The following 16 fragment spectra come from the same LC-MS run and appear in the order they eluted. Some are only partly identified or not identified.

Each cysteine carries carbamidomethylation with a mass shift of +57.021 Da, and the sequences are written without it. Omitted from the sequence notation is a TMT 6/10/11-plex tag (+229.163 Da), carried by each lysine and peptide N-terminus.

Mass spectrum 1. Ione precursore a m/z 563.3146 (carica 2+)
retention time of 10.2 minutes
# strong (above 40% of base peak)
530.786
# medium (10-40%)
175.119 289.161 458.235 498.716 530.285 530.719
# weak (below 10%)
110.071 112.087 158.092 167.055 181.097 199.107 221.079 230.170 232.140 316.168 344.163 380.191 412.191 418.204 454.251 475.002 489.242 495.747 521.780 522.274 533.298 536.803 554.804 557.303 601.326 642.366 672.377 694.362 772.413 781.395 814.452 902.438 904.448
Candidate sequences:
1. EALEAAHR (90%)
Molecular formula: C45[13C]4H81N14[15N]O15
Share of listed intensity explained: 15%
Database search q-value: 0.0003
Protein's organism: Oceanidesulfovibrio marinus
Assignments: 110.071 H immonium | 112.087 R-NH3 immonium | 158.092 y1-NH3 | 175.119 y1 | 230.170 intact tag | 454.251 y4 | 554.804 precursor-NH3++ | 672.377 b4 | 814.452 b6

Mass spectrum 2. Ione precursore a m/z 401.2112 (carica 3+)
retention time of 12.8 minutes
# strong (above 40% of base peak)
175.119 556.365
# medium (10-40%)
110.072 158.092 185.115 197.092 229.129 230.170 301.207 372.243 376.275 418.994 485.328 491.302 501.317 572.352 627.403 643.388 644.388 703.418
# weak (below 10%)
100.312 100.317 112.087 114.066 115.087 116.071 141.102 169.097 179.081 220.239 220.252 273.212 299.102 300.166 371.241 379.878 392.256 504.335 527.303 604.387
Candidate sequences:
1. AAEEHLM[+15.9949]R (90%)
Molecular formula: C47[13C]4H85N14[15N]O16S
Share of listed intensity explained: 33%
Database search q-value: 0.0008
Assignments: 110.072 H immonium | 112.087 R-NH3 immonium | 158.092 y1-NH3 | 175.119 y1 | 230.170 intact tag | 273.212 a1 | 301.207 b1 | 371.241 y3-CH4SO | 372.243 b2 | 379.878 precursor-CH4SO+++

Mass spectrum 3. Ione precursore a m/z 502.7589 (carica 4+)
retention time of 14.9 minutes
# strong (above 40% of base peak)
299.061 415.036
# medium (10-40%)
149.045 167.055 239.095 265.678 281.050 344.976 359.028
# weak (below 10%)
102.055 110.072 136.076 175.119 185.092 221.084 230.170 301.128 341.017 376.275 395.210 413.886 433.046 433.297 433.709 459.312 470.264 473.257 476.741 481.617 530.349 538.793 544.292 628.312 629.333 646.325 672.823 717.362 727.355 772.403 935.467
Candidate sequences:
1. GEETAPAQEAASNM[+15.9949]K (60%)
Assignments: 102.055 E immonium | 230.170 intact tag | 376.275 y1 | 459.312 y2-CH4SO | 628.312 b4-H2O | 646.325 b4 | 717.362 b5
Probably mixed in: QDALDYHSQGHPGK [z=4] - 433.297 y2 | 473.257 b2 | 530.349 y3 | 544.292 b3 | 772.403 b5 | 935.467 b6

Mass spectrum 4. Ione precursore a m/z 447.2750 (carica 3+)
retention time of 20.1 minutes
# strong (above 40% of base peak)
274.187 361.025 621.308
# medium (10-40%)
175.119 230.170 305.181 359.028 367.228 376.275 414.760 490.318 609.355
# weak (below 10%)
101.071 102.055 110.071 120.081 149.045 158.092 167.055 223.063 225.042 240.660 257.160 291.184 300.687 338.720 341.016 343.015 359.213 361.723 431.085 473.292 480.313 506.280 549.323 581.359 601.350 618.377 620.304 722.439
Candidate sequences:
1. HLELQNK (99%)
Molecular formula: C54[13C]8H104N14[15N]2O16
Share of listed intensity explained: 35%
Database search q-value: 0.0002
Protein's organism: Oceanidesulfovibrio marinus
Assignments: 101.071 Q immonium | 102.055 E immonium | 110.071 H immonium | 230.170 intact tag | 240.660 b2++ | 305.181 b3++ | 361.723 b4++ | 367.228 b1 | 376.275 y1 | 473.292 y2-NH3 | 480.313 b2 | 490.318 y2 | 581.359 a3 | 601.350 y3-NH3 | 609.355 b3 | 618.377 y3 | 722.439 b4

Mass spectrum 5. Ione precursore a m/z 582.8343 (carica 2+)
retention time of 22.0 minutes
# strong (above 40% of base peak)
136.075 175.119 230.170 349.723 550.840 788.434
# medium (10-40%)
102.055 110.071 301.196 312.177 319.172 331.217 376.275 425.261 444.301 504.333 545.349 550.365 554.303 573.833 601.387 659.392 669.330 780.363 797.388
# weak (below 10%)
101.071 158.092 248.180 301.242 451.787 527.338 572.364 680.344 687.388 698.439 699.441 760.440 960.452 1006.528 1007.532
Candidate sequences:
1. QELVGAYR (60%)
2. FAATGIEAR (5%)
Assignments, taking the likeliest candidate: 101.071 Q immonium | 102.055 E immonium | 136.075 Y immonium | 158.092 y1-NH3 | 175.119 y1 | 230.170 intact tag | 572.364 a3 | 573.833 precursor-H2O++

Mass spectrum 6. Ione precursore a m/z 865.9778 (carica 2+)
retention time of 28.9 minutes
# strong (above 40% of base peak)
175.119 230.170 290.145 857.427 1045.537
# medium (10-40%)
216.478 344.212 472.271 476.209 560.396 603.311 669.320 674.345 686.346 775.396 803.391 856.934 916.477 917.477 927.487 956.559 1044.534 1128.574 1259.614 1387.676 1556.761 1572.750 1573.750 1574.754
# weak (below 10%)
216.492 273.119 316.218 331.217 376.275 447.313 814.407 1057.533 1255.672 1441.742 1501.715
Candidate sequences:
1. TLNGCPSPDIAK (90%)
Molecular formula: C69[13C]8H129N17[15N]2O23S
Share of listed intensity explained: 12%
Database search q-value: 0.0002
Protein's organism: Oceanidesulfovibrio marinus
Assignments: 230.170 intact tag | 331.217 b1 | 376.275 y1 | 447.313 y2 | 560.396 y3 | 775.396 b5 | 956.559 y7
Probably mixed in: NQMAELQPIGEDR [z=2] - 175.119 y1 | 290.145 y2 | 472.271 b2 | 476.209 y4 | 603.311 b3 | 674.345 b4 | 686.346 y6 | 803.391 b5 | 814.407 y7 | 916.477 b6 | 927.487 y8 | 1044.534 b7

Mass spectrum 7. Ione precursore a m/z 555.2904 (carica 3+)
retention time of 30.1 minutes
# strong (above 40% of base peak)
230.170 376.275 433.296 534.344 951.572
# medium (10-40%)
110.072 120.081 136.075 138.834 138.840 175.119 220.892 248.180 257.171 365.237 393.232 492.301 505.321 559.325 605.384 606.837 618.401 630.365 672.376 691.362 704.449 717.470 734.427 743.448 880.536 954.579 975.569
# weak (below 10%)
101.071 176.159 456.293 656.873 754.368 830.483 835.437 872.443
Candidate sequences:
1. FGAADTPSEAELAR (90%)
Molecular formula: C69[13C]4H115N18[15N]O25
Share of listed intensity explained: 19%
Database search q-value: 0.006
Assignments: 120.081 F immonium | 175.119 y1 | 230.170 intact tag | 559.325 y5 | 691.362 b5 | 872.443 y8

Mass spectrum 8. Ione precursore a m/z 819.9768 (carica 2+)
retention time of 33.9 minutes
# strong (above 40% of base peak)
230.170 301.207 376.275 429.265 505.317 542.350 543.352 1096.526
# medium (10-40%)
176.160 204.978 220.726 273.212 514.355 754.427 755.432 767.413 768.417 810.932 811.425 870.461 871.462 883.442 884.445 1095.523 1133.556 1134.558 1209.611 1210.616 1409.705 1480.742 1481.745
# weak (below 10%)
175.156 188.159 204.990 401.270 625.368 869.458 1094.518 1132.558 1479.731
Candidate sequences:
1. TIEYINAASAK (60%)
Assignments: 230.170 intact tag | 376.275 y1

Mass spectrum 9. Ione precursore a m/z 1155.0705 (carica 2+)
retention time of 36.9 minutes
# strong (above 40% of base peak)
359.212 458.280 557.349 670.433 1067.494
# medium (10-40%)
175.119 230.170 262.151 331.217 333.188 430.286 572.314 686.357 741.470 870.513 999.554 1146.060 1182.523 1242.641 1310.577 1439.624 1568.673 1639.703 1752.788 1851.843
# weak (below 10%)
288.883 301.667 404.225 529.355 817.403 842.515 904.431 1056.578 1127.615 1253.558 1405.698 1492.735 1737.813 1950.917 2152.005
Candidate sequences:
1. EVVLAEEGADYSMNPAAASR (99%)
Molecular formula: C95[13C]4H158N25[15N]O35S
Share of listed intensity explained: 98%
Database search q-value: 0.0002
Protein's organism: Oceanidesulfovibrio marinus
Assignments: 175.119 y1 | 230.170 intact tag | 262.151 y2 | 331.217 a1 | 333.188 y3 | 359.212 b1 | 404.225 y4 | 430.286 a2 | 458.280 b2 | 529.355 a3 | 557.349 b3 | 572.314 y6 | 670.433 b4 | 686.357 y7 | 741.470 b5 | 817.403 y8 | 842.515 a6 | 870.513 b6 | 904.431 y9 | 999.554 b7 | 1056.578 b8 | 1067.494 y10 | 1127.615 b9 | 1146.060 precursor-H2O++ | 1182.523 y11 | 1242.641 b10 | 1253.558 y12 | 1310.577 y13 | 1405.698 b11 | 1439.624 y14 | 1492.735 b12 | 1568.673 y15 | 1639.703 y16 | 1737.813 b14 | 1752.788 y17 | 1851.843 y18 | 1950.917 y19

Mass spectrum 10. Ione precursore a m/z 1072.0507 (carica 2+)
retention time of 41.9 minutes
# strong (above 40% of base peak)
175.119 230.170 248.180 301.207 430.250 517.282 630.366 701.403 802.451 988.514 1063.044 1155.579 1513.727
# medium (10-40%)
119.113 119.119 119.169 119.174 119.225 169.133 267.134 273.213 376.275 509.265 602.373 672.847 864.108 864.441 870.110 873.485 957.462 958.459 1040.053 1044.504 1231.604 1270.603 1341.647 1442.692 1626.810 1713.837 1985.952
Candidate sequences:
1. AESLATADENLYYNIAR (99%)
Molecular formula: C91[13C]4H148N23[15N]O32
Share of listed intensity explained: 65%
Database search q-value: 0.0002
Protein's organism: Oceanidesulfovibrio marinus
Assignments: 175.119 y1 | 230.170 intact tag | 273.213 a1 | 301.207 b1 | 430.250 b2 | 517.282 b3 | 602.373 a4 | 630.366 b4 | 701.403 b5 | 802.451 b6 | 873.485 b7 | 988.514 b8 | 1063.044 precursor-H2O++ | 1155.579 y9 | 1231.604 b10 | 1270.603 y10 | 1341.647 y11 | 1442.692 y12 | 1513.727 y13 | 1626.810 y14 | 1713.837 y15

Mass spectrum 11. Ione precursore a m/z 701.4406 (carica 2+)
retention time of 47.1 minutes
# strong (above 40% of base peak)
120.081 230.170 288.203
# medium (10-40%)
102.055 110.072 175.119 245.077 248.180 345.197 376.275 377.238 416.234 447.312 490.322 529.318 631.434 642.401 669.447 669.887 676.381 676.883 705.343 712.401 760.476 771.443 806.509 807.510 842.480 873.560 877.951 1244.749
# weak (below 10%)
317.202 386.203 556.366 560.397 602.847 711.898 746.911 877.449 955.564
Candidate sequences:
1. DALLEAIAK (99%)
Molecular formula: C58[13C]8H114N12[15N]2O18
Share of listed intensity explained: 39%
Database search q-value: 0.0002
Assignments: 102.055 E immonium | 230.170 intact tag | 317.202 a1 | 345.197 b1 | 376.275 y1 | 416.234 b2 | 447.312 y2 | 529.318 b3 | 560.397 y3 | 631.434 y4 | 642.401 b4 | 760.476 y5 | 771.443 b5 | 842.480 b6 | 873.560 y6 | 955.564 b7

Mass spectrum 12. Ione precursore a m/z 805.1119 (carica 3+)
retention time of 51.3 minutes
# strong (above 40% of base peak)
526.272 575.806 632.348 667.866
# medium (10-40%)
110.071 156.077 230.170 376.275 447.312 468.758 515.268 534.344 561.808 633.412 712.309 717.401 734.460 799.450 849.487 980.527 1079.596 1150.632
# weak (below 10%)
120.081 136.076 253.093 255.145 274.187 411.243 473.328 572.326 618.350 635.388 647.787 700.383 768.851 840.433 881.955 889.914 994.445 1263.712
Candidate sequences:
1. VGADQVHDVIAVMDTVSAK (99%)
Molecular formula: C99[13C]8H179N25[15N]2O33S
Share of listed intensity explained: 78%
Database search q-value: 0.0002
Protein's organism: Oceanidesulfovibrio marinus
Assignments: 110.071 H immonium | 230.170 intact tag | 253.093 internal HD | 376.275 y1 | 447.312 y2 | 468.758 b7++ | 526.272 b8++ | 534.344 y3 | 572.326 b4 | 575.806 b9++ | 632.348 b10++ | 633.412 y4 | 667.866 b11++ | 700.383 b5 | 717.401 b12++ | 734.460 y5 | 799.450 b6 | 840.433 b14++ | 849.487 y6 | 881.955 b15-H2O++ | 980.527 y7 | 1079.596 y8 | 1150.632 y9

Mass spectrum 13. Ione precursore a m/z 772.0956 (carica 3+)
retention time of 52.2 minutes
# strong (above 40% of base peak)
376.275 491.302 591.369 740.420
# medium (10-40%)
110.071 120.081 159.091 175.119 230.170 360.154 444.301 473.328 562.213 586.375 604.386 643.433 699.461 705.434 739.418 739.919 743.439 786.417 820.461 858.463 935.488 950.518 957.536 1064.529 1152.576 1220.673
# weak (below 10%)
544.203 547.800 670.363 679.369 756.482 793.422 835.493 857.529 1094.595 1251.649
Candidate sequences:
1. IATALGTFESHVDVVALGER (90%)
Molecular formula: C100[13C]4H169N26[15N]O32
Share of listed intensity explained: 29%
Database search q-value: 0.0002
Assignments: 110.071 H immonium | 120.081 F immonium | 175.119 y1 | 230.170 intact tag | 547.800 y10++ | 586.375 b4 | 670.363 b11-H2O++ | 679.369 b11++ | 699.461 b5 | 743.439 y7 | 756.482 b6 | 786.417 b13++ | 857.529 b7 | 858.463 y8 | 957.536 y9 | 1094.595 y10 | 1220.673 b10
Probably mixed in: TIFPFDSDVEDDTIDK [z=3] - 376.275 y1 | 444.301 b2 | 491.302 y2 | 591.369 b3 | 604.386 y3 | 705.434 y4 | 820.461 y5 | 835.493 b5 | 935.488 y6 | 950.518 b6 | 1064.529 y7 | 1152.576 b8 | 1251.649 b9

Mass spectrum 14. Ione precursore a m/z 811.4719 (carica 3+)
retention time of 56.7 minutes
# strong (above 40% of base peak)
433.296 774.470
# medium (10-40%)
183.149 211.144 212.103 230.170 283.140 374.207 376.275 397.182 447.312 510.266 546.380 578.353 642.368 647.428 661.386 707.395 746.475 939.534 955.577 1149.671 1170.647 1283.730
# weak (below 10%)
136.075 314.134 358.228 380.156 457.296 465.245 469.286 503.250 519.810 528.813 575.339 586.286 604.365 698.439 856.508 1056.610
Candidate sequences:
1. QVFGIPGGANLPLYETLGK (99%)
Molecular formula: C108[13C]8H184N24[15N]2O30
Share of listed intensity explained: 80%
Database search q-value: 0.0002
Protein's organism: Oceanidesulfovibrio marinus
Assignments: 136.075 Y immonium | 183.149 internal IP-CO | 211.144 internal IP | 212.103 internal PGG | 230.170 intact tag | 283.140 internal PGGA | 358.228 b1 | 374.207 internal PLY | 376.275 y1 | 397.182 internal PGGAN | 433.296 y2 | 457.296 b2 | 503.250 internal PLYE | 510.266 internal PGGANL | 546.380 y3 | 575.339 y8++ | 604.365 b3 | 647.428 y4 | 661.386 b4 | 746.475 a5 | 774.470 b5 | 939.534 y6 | 1056.610 b9 | 1149.671 y8 | 1170.647 b10 | 1283.730 b11
Probably mixed in: LNQIGTVTETLDTIEMAK [z=3] - 447.312 y2 | 578.353 y3 | 698.439 b4 | 707.395 y4 | 856.508 b6 | 955.577 b7

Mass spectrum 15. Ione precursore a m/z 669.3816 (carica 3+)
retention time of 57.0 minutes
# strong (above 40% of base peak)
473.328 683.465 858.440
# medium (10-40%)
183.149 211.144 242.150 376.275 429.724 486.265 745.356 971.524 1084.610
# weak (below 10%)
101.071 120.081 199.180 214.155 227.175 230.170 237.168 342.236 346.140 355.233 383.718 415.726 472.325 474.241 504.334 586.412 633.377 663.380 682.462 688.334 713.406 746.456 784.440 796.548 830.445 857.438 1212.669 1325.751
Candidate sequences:
1. DPIGTAFESLLEQK (90%)
Molecular formula: C85[13C]8H150N18[15N]2O28
Share of listed intensity explained: 10%
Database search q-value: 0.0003
Assignments: 101.071 Q immonium | 120.081 F immonium | 230.170 intact tag | 376.275 y1 | 504.334 y2 | 633.377 y3 | 663.380 precursor-H2O+++ | 713.406 b5 | 746.456 y4 | 784.440 b6
Probably mixed in: EDVDGILLQLPLPK [z=3] - 473.328 y2 | 474.241 b2 | 586.412 y3 | 683.465 y4 | 688.334 b4 | 745.356 b5 | 796.548 y5 | 858.440 b6 | 971.524 b7 | 1084.610 b8 | 1212.669 b9 | 1325.751 b10

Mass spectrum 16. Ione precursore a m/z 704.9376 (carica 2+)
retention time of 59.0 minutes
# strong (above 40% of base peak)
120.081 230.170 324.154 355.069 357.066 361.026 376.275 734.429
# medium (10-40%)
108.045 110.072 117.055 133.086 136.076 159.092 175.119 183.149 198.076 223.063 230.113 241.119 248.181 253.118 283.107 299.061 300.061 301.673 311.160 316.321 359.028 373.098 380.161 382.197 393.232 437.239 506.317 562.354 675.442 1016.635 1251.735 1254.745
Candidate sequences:
1. YLIDLWK (99%)
Molecular formula: C64[13C]8H111N11[15N]2O15
Share of listed intensity explained: 32%
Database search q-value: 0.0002
Protein's organism: Oceanidesulfovibrio marinus
Assignments: 136.076 Y immonium | 159.092 W immonium | 230.170 intact tag | 376.275 y1 | 393.232 b1 | 506.317 b2 | 562.354 y2 | 675.442 y3 | 734.429 b4 | 1016.635 y6

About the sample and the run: This sample is of Oceanidesulfovibrio marinus origin. The digesting enzyme was trypsin. Spectra were acquired by HCD fragmentation; the instrument was Q Exactive Plus.